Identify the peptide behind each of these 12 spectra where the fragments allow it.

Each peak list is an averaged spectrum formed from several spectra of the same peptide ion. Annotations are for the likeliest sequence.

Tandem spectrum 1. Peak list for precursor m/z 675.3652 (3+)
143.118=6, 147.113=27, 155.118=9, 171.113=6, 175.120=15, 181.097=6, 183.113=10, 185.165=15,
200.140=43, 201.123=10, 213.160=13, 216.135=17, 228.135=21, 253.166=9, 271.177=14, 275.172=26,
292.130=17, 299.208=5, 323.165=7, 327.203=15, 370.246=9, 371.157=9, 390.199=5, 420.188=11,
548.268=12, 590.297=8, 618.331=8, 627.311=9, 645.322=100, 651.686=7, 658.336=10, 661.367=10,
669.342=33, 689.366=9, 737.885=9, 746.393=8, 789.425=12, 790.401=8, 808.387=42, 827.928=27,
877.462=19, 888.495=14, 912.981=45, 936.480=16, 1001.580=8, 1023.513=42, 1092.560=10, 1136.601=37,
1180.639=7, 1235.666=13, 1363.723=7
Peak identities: 147.113 = y1 +K; 275.172 = y3 +GA; 390.199 = y4 +D; 548.268 = y6 +GT; 645.322 = y7 +P; 323.165 = y7++; 808.387 = y8 +Y; 936.480 = y9 +K; 1023.513 = y10 +S; 1136.601 = y11 +I; 1235.666 = y12 +V; 618.331 = y12++; 1363.723 = y13 +Q; 746.393 = y14++ +Q; 827.928 = y15++ +Y; 877.462 = y16++ +V; 912.981 = y17++ +A; 651.686 = y18+++ +K; 200.140 = b2 +AK; 271.177 = b3 +A; 370.246 = b4 +V; 661.367 = b6 +YQ; 789.425 = b7 +Q; 888.495 = b8 +V; 1001.580 = b9 +I; 201.123 = y2-NH3; 627.311 = y7-H2O; 737.885 = y14-NH3++; 183.113 = b2-NH3; 253.166 = b3-H2O; 143.118 = internal-AV-CO; 171.113 = internal-AV; 185.165 = internal-VI-CO; 213.160 = internal-VI; 216.135 = internal-SK; 228.135 = internal-QV; 292.130 = internal-YQ; 299.208 = internal-KAV; 371.157 = internal-PGTD; 420.188 = internal-YQQ
Peptide candidates:
1) AKAVYQQVISKYPGTDGAK - secure

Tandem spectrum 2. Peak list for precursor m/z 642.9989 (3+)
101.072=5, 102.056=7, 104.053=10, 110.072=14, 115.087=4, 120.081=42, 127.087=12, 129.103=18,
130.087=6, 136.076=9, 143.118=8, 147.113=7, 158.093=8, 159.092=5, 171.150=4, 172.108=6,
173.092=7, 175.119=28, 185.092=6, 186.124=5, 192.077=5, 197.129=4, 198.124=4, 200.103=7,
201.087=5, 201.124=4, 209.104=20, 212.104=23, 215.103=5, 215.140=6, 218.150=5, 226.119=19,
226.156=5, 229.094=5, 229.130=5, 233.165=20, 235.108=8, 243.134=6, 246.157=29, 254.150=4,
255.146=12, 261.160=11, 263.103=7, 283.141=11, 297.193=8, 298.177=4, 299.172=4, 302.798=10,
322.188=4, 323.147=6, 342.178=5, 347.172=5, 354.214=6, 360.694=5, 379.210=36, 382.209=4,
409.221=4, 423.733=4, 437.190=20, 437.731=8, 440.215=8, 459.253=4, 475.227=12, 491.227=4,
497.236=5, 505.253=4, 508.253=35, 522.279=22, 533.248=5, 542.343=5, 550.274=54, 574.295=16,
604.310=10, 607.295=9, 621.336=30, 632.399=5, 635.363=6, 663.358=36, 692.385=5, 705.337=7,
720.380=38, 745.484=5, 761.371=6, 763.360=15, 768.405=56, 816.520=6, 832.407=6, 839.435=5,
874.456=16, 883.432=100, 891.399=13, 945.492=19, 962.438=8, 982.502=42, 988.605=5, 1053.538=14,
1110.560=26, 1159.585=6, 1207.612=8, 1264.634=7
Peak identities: 175.119 = y1 +R; 322.188 = y2 +F; 379.210 = y3 +G; 508.253 = y4 +E; 621.336 = y5 +I; 768.405 = y6 +F; 883.432 = y7 +D; 982.502 = y8 +V; 1053.538 = y9 +A; 1110.560 = y10 +G; 1207.612 = y11 +P; 604.310 = y11++; 1264.634 = y12 +G; 209.104 = b2 +AH; 323.147 = b3 +N; 437.190 = b5 +GG; 550.274 = b6 +I; 663.358 = b7 +I; 720.380 = b8 +G; 360.694 = b8++; 409.221 = b9++ +P; 874.456 = b10 +G; 437.731 = b10++; 945.492 = b11 +A; 1159.585 = b13 +VD; 158.093 = y1-NH3; 491.227 = y4-NH3; 533.248 = b6-NH3; 522.279 = a6; 635.363 = a7; 692.385 = a8; 212.104 = internal-GPG; 215.103 = internal-VD; 215.140 = internal-IE-CO; 226.119 = internal-PGA; 229.094 = internal-NGG; 233.165 = internal-FI-CO; 235.108 = internal-DF-CO; 243.134 = internal-IE; 261.160 = internal-FI; 263.103 = internal-DF; 283.141 = internal-GPGA; 342.178 = internal-NGGI; 440.215 = internal-PGAVD; 102.056 = imm E; 110.072 = imm H; 120.081 = imm F
Peptide candidates:
1) AHNGGIIGPGAVDFIEGFR - secure

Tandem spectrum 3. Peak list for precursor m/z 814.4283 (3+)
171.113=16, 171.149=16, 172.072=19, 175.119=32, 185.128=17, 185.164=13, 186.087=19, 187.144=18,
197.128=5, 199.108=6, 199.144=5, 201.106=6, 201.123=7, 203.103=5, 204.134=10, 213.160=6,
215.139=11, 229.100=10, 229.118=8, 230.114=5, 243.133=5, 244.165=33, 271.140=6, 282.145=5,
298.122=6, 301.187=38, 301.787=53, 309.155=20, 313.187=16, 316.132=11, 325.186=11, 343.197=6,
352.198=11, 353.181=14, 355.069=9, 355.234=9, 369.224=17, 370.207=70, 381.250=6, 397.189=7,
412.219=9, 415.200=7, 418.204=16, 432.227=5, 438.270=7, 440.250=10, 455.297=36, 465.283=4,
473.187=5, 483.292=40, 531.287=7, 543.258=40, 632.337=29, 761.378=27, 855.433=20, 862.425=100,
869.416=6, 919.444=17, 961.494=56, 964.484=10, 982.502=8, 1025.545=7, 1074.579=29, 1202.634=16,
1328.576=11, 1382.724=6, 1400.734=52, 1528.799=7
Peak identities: 175.119 = y1 +R; 418.204 = y3 +NE; 531.287 = y4 +L; 632.337 = y5 +T; 761.378 = y6 +E; 862.425 = y7 +T; 961.494 = y8 +V; 1074.579 = y9 +L; 1202.634 = y10 +Q; 1400.734 = y12 +PT; 1528.799 = y13 +Q; 185.128 = b2 +AI; 313.187 = b3 +Q; 370.207 = b4 +G; 483.292 = b5 +L; 1382.724 = y12-H2O; 352.198 = b4-H2O; 353.181 = b4-NH3; 465.283 = b5-H2O; 455.297 = a5; 171.113 = internal-GL; 185.164 = internal-LV-CO; 186.087 = internal-QG; 187.144 = internal-TL-CO; 197.128 = internal-TL-H2O; 199.108 = internal-PT; 201.123 = internal-VT; 213.160 = internal-LV; 215.139 = internal-TL; 230.114 = internal-TQ; 325.186 = internal-VQP; 343.197 = internal-TQL; 412.219 = internal-SVQP; 415.200 = internal-GLPM(ox); 440.250 = internal-PTQL
Peptide candidates:
1) AIQGLPM(ox)SVQPTQLVTETLNER - secure

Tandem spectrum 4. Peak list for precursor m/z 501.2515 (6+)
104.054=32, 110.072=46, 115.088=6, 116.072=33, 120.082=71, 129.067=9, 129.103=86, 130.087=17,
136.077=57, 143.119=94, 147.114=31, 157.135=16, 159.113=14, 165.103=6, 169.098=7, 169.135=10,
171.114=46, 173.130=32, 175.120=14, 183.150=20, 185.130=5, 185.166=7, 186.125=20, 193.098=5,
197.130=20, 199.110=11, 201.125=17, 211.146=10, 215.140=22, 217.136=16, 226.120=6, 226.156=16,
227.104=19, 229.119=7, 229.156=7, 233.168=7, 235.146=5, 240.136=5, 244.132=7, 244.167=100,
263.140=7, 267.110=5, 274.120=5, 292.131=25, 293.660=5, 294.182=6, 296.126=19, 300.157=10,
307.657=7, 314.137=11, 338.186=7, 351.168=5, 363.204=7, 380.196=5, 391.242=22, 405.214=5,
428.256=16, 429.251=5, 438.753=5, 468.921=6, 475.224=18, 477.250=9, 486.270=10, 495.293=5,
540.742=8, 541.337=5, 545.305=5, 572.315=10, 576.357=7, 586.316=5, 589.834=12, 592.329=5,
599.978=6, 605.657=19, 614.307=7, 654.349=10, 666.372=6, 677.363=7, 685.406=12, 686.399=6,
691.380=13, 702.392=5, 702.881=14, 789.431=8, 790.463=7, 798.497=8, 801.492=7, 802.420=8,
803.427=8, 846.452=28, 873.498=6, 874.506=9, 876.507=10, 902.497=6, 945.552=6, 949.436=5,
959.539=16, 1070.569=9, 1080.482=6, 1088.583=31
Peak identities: 147.114 = y1 +K; 294.182 = y2 +F; 391.242 = y3 +P; 576.357 = y5 +GK; 691.380 = y6 +D; 876.507 = y8 +GK; 438.753 = y8++; 495.293 = y9++ +L; 129.067 = b2 +AG; 292.131 = b3 +Y; 129.103 = y1-H2O; 130.087 = y1-NH3; 274.120 = b3-H2O; 296.126 = internal-PES-H2O; 314.137 = internal-PES; 380.196 = internal-LEH; 429.251 = internal-KDGK; 477.250 = internal-PLEH; 614.307 = internal-PLEHH; 104.054 = imm M; 110.072 = imm H; 120.082 = imm F; 136.077 = imm Y
Peptide candidates:
1) AGYVPESVPLEHHMFGMMLGKDGKPFK - probable

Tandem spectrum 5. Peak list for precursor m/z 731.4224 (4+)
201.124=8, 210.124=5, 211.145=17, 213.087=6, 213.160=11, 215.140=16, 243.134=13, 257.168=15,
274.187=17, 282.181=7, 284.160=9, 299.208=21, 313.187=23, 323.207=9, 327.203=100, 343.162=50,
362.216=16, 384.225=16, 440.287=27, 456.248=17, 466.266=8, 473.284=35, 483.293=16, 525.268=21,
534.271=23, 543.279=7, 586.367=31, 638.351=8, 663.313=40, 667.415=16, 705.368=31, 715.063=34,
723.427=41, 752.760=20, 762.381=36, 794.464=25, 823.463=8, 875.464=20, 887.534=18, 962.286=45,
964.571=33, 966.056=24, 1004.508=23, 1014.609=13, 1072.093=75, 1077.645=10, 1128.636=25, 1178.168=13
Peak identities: 473.284 = y4; 586.367 = y5 +I; 723.427 = y6 +H; 362.216 = y6++; 794.464 = y7 +A; 964.571 = y9 +GL; 1077.645 = y10 +I; 966.056 = y17++; 1072.093 = y19++ +PD; 715.063 = y19+++; 1128.636 = y20++ +L; 752.760 = y20+++; 1178.168 = y21++ +V; 327.203 = b4; 440.287 = b5 +L; 667.415 = b7 +QV; 299.208 = a4; 211.145 = internal-LP; 213.087 = internal-PD; 213.160 = internal-VL; 313.187 = internal-ALQ; 384.225 = internal-AALQ
Peptide candidates:
1) AIAALQVLPDTPWREALIGLAHIAVQR - probable

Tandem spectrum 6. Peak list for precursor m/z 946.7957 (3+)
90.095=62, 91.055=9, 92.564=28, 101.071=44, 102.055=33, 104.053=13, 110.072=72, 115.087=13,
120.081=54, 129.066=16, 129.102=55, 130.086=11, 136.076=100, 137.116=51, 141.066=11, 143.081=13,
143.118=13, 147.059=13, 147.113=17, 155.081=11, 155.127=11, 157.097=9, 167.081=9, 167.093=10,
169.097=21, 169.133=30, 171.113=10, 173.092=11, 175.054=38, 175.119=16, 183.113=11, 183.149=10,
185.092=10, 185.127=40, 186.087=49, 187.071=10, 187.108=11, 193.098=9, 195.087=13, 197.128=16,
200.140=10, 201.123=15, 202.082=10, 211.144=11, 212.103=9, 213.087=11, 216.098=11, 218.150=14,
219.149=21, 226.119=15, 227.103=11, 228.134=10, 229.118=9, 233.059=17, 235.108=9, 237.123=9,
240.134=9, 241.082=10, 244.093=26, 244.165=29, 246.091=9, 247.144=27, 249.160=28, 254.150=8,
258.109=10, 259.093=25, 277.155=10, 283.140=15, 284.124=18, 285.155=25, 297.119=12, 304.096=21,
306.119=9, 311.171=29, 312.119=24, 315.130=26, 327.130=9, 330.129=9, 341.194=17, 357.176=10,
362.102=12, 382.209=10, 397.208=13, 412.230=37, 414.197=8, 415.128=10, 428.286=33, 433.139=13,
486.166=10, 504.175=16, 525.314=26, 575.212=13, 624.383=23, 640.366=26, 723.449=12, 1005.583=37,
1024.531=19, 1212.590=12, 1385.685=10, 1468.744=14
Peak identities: 147.113 = y1 +K; 341.194 = y3 +GH; 412.230 = y4 +A; 525.314 = y5 +I; 624.383 = y6 +V; 723.449 = y7 +V; 1005.583 = y10 +PGQ; 1468.744 = y14; 175.054 = b2 +AC; 304.096 = b3 +E; 433.139 = b4 +E; 504.175 = b5 +A; 575.212 = b6 +A; 129.102 = y1-H2O; 130.086 = y1-NH3; 415.128 = b4-H2O; 486.166 = b5-H2O; 147.059 = a2; 258.109 = internal-AEG; 283.140 = internal-PGQ; 285.155 = internal-GQV; 297.119 = internal-EGQ-H2O; 312.119 = internal-EEA-H2O; 315.130 = internal-EGQ; 330.129 = internal-EEA; 362.102 = internal-CEE; 382.209 = internal-PGQV; 414.197 = internal-EGQV; 101.071 = imm Q; 102.055 = imm E; 110.072 = imm H; 120.081 = imm F
Peptide candidates:
1) ACEEAAEGQVVSPVN(deam)FNSPGQVVIAGHK - uncertain
2) ACEEAAEGQVVSPVNFN(deam)SPGQVVIAGHK - outside chance

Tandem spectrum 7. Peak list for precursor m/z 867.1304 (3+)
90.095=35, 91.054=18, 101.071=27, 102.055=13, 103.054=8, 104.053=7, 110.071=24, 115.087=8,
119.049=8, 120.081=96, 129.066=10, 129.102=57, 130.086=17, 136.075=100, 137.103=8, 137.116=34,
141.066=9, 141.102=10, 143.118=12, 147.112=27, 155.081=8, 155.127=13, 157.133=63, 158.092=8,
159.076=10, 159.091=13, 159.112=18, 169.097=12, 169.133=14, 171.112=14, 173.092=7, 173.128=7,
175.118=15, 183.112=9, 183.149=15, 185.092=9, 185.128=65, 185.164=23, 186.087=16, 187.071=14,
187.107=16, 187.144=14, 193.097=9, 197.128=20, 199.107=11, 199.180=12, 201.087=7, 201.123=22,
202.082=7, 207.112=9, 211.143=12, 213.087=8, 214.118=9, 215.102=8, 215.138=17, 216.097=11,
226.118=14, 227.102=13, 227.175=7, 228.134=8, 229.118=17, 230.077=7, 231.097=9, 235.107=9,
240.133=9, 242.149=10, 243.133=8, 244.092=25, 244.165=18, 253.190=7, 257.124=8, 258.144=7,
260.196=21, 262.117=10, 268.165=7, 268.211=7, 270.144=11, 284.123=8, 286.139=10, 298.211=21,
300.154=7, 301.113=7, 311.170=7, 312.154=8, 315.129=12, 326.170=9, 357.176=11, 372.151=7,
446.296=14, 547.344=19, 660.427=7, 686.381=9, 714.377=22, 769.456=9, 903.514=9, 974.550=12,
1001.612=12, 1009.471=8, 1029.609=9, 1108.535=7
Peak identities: 147.112 = y1 +K; 260.196 = y2 +L; 446.296 = y4 +SV; 547.344 = y5 +T; 660.427 = y6 +I; 903.514 = y8 +DQ; 974.550 = y9 +A; 185.128 = b2 +AL; 298.211 = b3 +I; 769.456 = b7; 1029.609 = b9 +FL; 129.102 = y1-H2O; 130.086 = y1-NH3; 215.138 = y4-NH3++; 157.133 = a2; 1001.612 = a9; 315.129 = internal-ADQ; 357.176 = internal-DQI; 101.071 = imm Q; 120.081 = imm F; 136.075 = imm Y
Peptide candidates:
1) ALIVTDRFLFNN(deam)GYADQITSVLK - favoured
2) ALIVTDRFLFN(deam)NGYADQITSVLK - outside chance

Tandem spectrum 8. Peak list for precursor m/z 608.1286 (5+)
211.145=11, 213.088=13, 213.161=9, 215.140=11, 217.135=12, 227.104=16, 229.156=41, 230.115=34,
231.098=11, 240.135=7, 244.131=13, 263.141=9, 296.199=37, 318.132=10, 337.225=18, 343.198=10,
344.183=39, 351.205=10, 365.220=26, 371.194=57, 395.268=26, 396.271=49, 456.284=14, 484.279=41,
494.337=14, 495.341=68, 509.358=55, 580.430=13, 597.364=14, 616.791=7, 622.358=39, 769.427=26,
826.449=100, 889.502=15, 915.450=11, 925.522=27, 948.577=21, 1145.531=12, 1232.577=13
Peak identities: 622.358 = y6; 769.427 = y7 +F; 826.449 = y8 +G; 925.522 = y9 +V; 371.194 = b4; 484.279 = b5 +I; 597.364 = b6 +I; 229.156 = y2-NH3; 343.198 = a4; 456.284 = a5; 318.132 = internal-TES
Peptide candidates:
1) ALDAIIASVTESLKEGDDVALVGFGTFAVK - uncertain

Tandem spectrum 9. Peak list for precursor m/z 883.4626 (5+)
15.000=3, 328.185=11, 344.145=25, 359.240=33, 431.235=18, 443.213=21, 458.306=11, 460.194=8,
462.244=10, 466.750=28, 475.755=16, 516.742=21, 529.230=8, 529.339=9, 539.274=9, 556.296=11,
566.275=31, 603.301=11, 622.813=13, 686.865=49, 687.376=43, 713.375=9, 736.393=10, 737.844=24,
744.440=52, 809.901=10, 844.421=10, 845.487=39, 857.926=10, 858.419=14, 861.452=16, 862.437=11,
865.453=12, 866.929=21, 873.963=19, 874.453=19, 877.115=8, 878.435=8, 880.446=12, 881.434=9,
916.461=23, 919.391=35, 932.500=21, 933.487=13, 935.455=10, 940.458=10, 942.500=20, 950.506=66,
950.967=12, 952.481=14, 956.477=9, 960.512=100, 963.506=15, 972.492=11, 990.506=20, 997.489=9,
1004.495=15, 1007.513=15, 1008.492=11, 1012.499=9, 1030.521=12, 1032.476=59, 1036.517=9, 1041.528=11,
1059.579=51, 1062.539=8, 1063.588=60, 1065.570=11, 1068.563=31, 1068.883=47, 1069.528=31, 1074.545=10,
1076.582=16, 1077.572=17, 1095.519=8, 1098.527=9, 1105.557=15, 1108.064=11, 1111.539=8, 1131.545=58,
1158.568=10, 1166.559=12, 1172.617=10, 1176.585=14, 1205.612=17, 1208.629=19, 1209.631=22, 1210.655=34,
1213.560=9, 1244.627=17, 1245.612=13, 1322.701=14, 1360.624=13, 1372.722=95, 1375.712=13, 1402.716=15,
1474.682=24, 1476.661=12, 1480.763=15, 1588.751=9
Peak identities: 462.244 = y3 +WTR; 1004.495 = y8; 1105.557 = y9 +T; 1176.585 = y10 +A; 1372.722 = y12 +PV; 686.865 = y12++; 736.393 = y13++ +V; 857.926 = y15++ +EN; 950.967 = y17++ +AD; 1007.513 = y18++ +L; 1012.499 = y29+++; 1068.563 = y31+++ +PA; 950.506 = b11; 475.755 = b11++; 1063.588 = b12 +I; 1210.655 = b13 +F; 861.452 = b20++; 1158.568 = y10-H2O; 1480.763 = y28-H2O++; 431.235 = b10-H2O++; 932.500 = b11-H2O; 466.750 = b11-H2O++; 687.376 = y12++ isotope; 858.419 = y15++ isotope; 1068.883 = y31+++ isotope
Peptide candidates:
1) AIAHLGGSATAIFPAGGATGEHLVSLLADENVPVATVEAKDWTR - probable

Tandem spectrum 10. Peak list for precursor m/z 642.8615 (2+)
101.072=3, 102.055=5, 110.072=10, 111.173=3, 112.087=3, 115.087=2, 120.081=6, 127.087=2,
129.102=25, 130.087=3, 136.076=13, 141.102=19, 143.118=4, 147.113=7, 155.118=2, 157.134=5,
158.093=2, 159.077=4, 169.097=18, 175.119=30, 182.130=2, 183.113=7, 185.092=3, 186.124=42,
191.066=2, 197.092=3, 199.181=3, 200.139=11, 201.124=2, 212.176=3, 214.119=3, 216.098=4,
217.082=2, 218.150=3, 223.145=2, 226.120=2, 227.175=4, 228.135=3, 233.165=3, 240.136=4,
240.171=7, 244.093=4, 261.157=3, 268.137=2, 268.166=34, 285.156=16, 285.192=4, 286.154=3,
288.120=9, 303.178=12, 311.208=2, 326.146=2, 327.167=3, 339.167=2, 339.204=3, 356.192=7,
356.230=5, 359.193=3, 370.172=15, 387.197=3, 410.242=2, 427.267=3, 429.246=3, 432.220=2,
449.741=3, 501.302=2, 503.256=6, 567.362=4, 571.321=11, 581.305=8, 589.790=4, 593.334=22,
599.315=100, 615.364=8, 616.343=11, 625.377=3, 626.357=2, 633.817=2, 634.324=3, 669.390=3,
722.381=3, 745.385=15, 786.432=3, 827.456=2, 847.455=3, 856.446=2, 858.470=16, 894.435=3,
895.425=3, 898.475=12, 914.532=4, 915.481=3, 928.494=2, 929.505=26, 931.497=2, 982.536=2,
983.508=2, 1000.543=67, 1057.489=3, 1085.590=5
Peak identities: 147.113 = y1 +K; 218.150 = y2 +A; 501.302 = y5 +SPV; 616.343 = y6 +N(deam); 786.432 = y8 +GI; 915.481 = y9 +E; 1085.590 = y11 +GL; 200.139 = b2 +AK; 669.390 = b7; 129.102 = y1-H2O; 130.087 = y1-NH3; 201.124 = y2-NH3; 599.315 = y6-NH3; 182.130 = b2-H2O; 183.113 = b2-NH3; 240.136 = b3-NH3; 268.166 = internal-PVA; 102.055 = imm E
Peptide candidates:
1) AKGLEGIN(deam)SPVAK - secure

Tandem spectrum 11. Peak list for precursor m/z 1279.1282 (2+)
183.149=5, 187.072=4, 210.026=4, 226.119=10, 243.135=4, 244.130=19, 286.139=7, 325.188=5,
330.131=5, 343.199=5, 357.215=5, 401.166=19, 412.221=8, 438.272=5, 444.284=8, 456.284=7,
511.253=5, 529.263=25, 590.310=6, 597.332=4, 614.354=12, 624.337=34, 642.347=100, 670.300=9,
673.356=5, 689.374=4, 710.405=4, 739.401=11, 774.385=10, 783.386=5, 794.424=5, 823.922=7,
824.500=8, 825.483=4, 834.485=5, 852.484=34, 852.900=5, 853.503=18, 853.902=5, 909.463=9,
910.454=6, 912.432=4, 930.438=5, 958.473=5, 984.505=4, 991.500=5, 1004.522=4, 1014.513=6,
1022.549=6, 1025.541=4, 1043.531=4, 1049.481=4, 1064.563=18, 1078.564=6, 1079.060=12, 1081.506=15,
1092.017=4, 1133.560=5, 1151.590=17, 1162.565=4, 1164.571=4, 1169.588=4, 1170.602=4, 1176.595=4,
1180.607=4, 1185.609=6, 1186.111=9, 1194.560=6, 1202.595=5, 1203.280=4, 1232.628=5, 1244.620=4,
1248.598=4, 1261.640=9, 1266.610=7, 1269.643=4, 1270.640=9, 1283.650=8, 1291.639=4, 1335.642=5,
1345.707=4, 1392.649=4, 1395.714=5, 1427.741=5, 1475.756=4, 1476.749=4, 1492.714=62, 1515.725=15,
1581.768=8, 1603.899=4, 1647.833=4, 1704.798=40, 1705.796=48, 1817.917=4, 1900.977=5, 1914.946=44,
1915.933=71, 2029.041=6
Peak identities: 910.454 = y8; 1705.796 = y15; 1915.933 = y17 +PI; 958.473 = y17++; 2029.041 = y18 +L; 1079.060 = y19++ +K; 1186.111 = y21++ +VD; 187.072 = b2 +AD; 286.139 = b3 +V; 401.166 = b4 +D; 529.263 = b5 +K; 642.347 = b6 +L; 739.401 = b7 +P; 852.484 = b8 +I; 1064.563 = b10 +PD; 1647.833 = b15; 1704.798 = b16 +G; 852.900 = b16++; 1049.481 = b19++ +YVM; 673.356 = y6-NH3; 511.253 = b5-H2O; 624.337 = b6-H2O; 834.485 = b8-H2O; 1133.560 = b21-H2O++; 614.354 = a6; 824.500 = a8; 1270.640 = precursor-NH3++; 243.135 = internal-EL; 244.130 = internal-DK; 330.131 = internal-DVD; 343.199 = internal-VDK; 357.215 = internal-DKL; 456.284 = internal-VDKL
Peptide candidates:
1) ADVDKLPIPDPEDELGYVMN(deam)AVR - secure

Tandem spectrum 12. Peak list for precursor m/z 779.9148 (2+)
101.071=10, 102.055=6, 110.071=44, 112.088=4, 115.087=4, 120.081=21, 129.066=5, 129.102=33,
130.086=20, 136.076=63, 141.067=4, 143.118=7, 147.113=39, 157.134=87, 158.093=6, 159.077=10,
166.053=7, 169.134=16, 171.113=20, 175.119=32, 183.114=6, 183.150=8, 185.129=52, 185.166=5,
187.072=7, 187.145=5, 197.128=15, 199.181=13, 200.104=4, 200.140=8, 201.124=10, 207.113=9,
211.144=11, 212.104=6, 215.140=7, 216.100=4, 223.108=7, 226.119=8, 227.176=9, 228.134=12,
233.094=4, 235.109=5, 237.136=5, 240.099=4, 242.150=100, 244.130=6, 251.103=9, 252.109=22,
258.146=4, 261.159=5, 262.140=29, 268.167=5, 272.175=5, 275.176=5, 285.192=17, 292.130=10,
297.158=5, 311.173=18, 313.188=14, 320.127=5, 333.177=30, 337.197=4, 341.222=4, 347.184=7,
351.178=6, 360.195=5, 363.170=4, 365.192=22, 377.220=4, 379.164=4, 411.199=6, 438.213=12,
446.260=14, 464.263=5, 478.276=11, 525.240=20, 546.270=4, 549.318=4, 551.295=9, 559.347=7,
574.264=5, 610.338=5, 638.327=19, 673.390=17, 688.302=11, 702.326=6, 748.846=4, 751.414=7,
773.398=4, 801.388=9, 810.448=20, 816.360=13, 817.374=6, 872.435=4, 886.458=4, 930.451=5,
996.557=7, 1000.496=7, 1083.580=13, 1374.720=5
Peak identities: 147.113 = y1 +K; 262.140 = y2 +D; 333.177 = y3 +A; 446.260 = y4 +I; 559.347 = y5 +I; 673.390 = y6 +N; 810.448 = y7 +H; 996.557 = y9 +SV; 1083.580 = y10 +S; 185.129 = b2 +AL; 242.150 = b3 +G; 313.188 = b4 +A; 1000.496 = b10; 129.102 = y1-H2O; 130.086 = y1-NH3; 244.130 = y2-H2O; 157.134 = a2; 285.192 = a4; 101.071 = internal-GA-CO; 129.066 = internal-GA; 143.118 = internal-LG-CO; 159.077 = internal-AD-CO; 171.113 = internal-LG; 187.072 = internal-AD; 199.181 = internal-II-CO; 200.140 = internal-NI-CO; 207.113 = internal-AY-CO; 223.108 = internal-YS-CO; 227.176 = internal-II; 228.134 = internal-NI; 233.094 = internal-YS-H2O; 235.109 = internal-AY; 237.136 = internal-VH; 251.103 = internal-YS; 252.109 = internal-HN; 292.130 = internal-GAY; 341.222 = internal-NII; 351.178 = internal-VHN; 365.192 = internal-HNI; 379.164 = internal-GAYS; 411.199 = internal-SSVH; 438.213 = internal-SVHN; 464.263 = internal-VHNI; 478.276 = internal-HNII; 110.071 = imm H; 136.076 = imm Y
Peptide candidates:
1) ALGAYSSVHNIIADK - secure

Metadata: Organism(s): Escherichia coli. Fragmented using HCD.